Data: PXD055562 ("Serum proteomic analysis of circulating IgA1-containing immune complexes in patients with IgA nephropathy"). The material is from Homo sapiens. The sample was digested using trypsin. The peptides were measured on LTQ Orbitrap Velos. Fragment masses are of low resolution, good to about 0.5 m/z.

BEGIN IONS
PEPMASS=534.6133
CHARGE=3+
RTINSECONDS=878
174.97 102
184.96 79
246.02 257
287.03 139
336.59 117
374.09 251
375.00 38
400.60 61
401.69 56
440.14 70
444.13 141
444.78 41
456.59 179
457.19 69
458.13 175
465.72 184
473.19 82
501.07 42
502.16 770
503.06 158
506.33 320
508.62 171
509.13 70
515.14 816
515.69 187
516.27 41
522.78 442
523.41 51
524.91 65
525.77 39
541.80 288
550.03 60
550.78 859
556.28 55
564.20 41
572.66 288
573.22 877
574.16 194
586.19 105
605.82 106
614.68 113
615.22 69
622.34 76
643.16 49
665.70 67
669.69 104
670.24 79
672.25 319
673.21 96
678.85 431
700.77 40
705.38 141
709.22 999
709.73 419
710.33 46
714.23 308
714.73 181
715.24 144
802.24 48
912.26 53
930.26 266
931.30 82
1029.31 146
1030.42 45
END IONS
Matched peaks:
- 174.97: y1
- 246.02: y2
- 287.03: b5^2+
- 336.59: y6^2+
- 440.14: y4-NH3
- 456.59: b8-H2O^2+
- 457.19: y4
- 458.13: a4
- 465.72: b8^2+
- 506.33: y9-H2O^2+
- 509.13: b9^2+
- 515.14: y9^2+
- 564.20: b10-H2O^2+
- 573.22: b5 or b10^2+
- 669.69: b12-H2O^2+
- 672.25: y6
- 673.21: y6 isotope
- 678.85: b12^2+
- 705.38: b13-H2O^2+
- 714.23: b13^2+
- 912.26: b8-H2O
- 930.26: b8
- 931.30: b8 isotope
- 1029.31: y9
- 1030.42: y9 isotope
Sequence: IDEKSLDESKNPAR
Probability: 0.75